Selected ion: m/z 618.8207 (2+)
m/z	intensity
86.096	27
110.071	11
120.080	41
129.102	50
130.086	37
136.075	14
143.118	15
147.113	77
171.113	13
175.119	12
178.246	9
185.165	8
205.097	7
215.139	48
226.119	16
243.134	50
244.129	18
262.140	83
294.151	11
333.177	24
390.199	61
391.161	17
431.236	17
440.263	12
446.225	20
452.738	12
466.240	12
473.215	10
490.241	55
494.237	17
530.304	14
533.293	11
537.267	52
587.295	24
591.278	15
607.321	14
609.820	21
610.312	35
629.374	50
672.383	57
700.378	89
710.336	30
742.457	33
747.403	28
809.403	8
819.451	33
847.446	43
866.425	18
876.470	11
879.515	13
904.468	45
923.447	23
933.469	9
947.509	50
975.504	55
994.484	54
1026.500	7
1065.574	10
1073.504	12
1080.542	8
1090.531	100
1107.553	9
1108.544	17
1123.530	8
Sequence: RFGEPIFGADK (confidence 99%)
Mods: none
Calculated monoisotopic mass: 1235.6299 Da
Precursor error: -2.4 ppm
Bonds covered: 9 of 10
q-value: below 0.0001
Observed mass: 1235.627 Da
Peaks accounted for:
ion	m/z
immonium L/I	86.096
immonium F	120.080
y1-H2O	129.102
y1-NH3	130.086
y1	147.113
internal FG	205.097
y2-H2O	244.129
y2	262.140
b5++	294.151
y3	333.177
y4	390.199
internal FGAD	391.161
b8++	452.738
b4-NH3	473.215
b4	490.241
y5	537.267
b5	587.295
parent-H2O++	609.820
parent-NH3++	610.312
a6	672.383
b6	700.378
y7	747.403
a7	819.451
b7	847.446
a8	876.470
b8	904.468
y9	933.469
a9	947.509
b9	975.504
b10-NH3	1073.504
y10	1080.542
b10	1090.531
Further peaks fit a co-eluting peptide: AVADHIVVGAGAR [z=2] - b2 171.113, y1 175.119, y5 431.236, b5 494.237, y6 530.304, b6 607.321, y7 629.374, y8 742.457, y9 879.515, y11 1065.574

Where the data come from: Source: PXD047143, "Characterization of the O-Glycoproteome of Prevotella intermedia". Species of origin: Prevotella intermedia ATCC 25611 = DSM 20706. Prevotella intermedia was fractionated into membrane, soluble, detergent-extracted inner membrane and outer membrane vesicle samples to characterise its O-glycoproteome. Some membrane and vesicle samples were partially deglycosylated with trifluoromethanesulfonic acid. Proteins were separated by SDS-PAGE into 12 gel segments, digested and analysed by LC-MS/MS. The sample: strain: ATCC 25611. Enzyme used for proteolysis: trypsin. Tandem mass spectra were obtained on Orbitrap Fusion Lumos.